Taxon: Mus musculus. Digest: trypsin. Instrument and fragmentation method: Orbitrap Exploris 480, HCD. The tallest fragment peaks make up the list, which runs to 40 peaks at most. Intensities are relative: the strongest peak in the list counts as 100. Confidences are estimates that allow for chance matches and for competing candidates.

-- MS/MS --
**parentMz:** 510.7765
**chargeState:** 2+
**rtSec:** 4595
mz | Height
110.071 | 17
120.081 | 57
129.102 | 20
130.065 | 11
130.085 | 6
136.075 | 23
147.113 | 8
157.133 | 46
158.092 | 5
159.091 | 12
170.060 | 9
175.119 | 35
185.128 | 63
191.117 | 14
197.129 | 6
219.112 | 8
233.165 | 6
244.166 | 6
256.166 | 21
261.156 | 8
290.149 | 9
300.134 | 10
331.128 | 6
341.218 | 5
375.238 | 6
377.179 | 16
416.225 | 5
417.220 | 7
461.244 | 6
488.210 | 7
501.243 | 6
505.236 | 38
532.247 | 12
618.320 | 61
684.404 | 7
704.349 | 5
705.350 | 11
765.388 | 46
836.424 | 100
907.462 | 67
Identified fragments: 175.119 is y1; 290.149 is y2; 377.179 is y3; 505.236 is y4; 618.320 is y5; 765.388 is y6; 836.424 is y7; 907.462 is y8; 185.128 is b2; 256.166 is b3; 158.092 is y1-NH3; 488.210 is y4-NH3; 157.133 is a2; 191.117 is internal AF-CO; 219.112 is internal AF; 120.081 is immonium F
Possible identities:
- IAAFLQSDR: almost certain
Precursor error: -1.5 ppm
Explained intensity: 73%
Backbone bonds with an ion: 8 of 8
Measured neutral mass: 1019.538 Da